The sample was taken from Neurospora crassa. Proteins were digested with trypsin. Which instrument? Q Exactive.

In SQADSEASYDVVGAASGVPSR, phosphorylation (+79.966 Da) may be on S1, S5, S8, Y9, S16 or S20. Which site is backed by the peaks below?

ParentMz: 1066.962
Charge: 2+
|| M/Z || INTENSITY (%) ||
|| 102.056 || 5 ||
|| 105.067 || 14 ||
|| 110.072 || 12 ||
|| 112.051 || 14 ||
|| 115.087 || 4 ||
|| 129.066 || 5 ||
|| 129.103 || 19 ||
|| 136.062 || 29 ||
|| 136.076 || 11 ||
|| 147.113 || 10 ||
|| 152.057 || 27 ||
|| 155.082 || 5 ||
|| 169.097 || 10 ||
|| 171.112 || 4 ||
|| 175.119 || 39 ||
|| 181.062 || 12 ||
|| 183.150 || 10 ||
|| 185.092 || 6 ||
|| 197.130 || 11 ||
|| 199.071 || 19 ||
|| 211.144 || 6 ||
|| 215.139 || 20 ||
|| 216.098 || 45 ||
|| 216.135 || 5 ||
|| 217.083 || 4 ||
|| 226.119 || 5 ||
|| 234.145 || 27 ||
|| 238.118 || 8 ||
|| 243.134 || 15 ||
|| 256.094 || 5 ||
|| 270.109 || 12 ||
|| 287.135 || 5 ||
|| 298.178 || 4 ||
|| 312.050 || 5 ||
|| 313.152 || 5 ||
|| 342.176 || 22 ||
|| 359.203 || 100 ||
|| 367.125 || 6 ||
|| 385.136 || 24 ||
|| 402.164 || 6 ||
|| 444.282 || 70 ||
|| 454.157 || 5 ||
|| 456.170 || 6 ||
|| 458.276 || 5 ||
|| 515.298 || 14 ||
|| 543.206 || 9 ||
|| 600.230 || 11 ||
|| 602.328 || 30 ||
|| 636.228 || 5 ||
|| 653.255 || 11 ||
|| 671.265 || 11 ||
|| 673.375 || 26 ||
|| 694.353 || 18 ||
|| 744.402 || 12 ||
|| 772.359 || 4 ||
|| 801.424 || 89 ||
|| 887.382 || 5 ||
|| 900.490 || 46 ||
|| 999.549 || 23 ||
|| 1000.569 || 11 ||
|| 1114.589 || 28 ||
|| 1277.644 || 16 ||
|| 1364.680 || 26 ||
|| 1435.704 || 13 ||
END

y14 at 1364.680 and y15 at 1435.704 will fit S5 but will not fit S8. Evidence: b2 at 216.098, b3 at 287.135 and b4 at 402.164. Fits S5. Does not fit S1. The fragment evidence, y13 at 1277.644, y14 at 1364.680 and y15 at 1435.704, agrees with S5 but not with Y9. The answer is S5, corresponding to SQADS[Phospho]EASYDVVGAASGVPSR.

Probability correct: 99%
Annotated peaks: y1 175.119, y3 359.203, y4 458.276, y5 515.298, y6 602.328, y7 673.375, y8 744.402, y9 801.424, y10 900.490, y11 999.549, y12 1114.589, y13 1277.644, y14 1364.680, y15 1435.704, b2 216.098, b3 287.135, b4 402.164, y3-NH3 342.176, b2-NH3 199.071, b3-NH3 270.109, b4-NH3 385.136, b6-H3PO4 600.230, b7-H3PO4 671.265, internal GA 129.066, internal PS 185.092, internal VP 197.130, imm E 102.056, imm Y 136.076